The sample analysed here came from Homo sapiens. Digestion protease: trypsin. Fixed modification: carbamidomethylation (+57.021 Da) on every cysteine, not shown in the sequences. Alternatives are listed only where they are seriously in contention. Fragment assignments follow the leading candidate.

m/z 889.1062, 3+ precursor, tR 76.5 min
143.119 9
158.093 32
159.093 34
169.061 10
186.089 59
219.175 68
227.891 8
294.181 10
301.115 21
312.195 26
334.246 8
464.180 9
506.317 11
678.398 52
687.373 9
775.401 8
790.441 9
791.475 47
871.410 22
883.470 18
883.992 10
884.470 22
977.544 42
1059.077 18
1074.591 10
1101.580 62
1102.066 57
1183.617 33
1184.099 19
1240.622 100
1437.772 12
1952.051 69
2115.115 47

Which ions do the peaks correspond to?
a2 at 158.09 | W immonium at 159.09 | b2-NH3 at 169.06 | b2 at 186.09 | b3 at 301.12 | b4 at 464.18 | y4 at 506.32 | y6 at 678.40 | y15++ at 790.44 | y7 at 791.48 | y16++ at 883.47 | y20++ at 1101.58 | y22++ at 1240.62 | y14 at 1437.77 | y18 at 1952.05 | y19 at 2115.12

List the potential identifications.
1. NADYSYSVWK(+14.02)GGSASTWLTAFALR - strong, 90%

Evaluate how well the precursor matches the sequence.
Against the calculated m/z of 889.1064, the error is -0.2 ppm.

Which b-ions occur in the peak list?
b2, b3 and b4.